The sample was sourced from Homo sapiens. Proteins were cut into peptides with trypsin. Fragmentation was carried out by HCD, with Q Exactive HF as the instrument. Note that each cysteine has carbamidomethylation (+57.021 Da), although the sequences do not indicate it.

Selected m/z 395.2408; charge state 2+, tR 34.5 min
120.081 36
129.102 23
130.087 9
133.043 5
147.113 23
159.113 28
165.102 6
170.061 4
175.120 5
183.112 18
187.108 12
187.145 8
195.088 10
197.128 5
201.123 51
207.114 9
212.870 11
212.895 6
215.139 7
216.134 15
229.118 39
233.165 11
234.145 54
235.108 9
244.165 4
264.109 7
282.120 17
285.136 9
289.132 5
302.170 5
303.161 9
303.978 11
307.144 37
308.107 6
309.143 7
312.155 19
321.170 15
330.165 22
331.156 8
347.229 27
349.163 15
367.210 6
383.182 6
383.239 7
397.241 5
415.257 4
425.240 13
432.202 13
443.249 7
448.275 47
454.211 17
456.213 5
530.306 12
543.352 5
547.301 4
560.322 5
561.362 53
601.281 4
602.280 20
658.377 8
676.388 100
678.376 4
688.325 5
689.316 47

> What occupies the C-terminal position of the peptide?
It is lysine (K).

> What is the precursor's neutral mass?
It comes to 788.467 Da, via (m/z − 1.00728) × 2.

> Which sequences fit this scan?
LDTIISK - near certain

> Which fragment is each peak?
y1-H2O 129.10; y1-NH3 130.09; y1 147.11; int(TI-CO) 187.15; int(TI-H2O) 197.13; a2 201.12; int(TI) 215.14; y2-H2O 216.13; b2 229.12; y2 234.15; a3 302.17; b3-H2O 312.16; b3 330.17; y3 347.23; a4 415.26; b4-H2O 425.24; b4 443.25; y5-H2O 543.35; y5 561.36; y6-H2O 658.38; y6 676.39

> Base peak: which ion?
m/z 676.388: y6, the last 6 residues (DTIISK), charge 1+.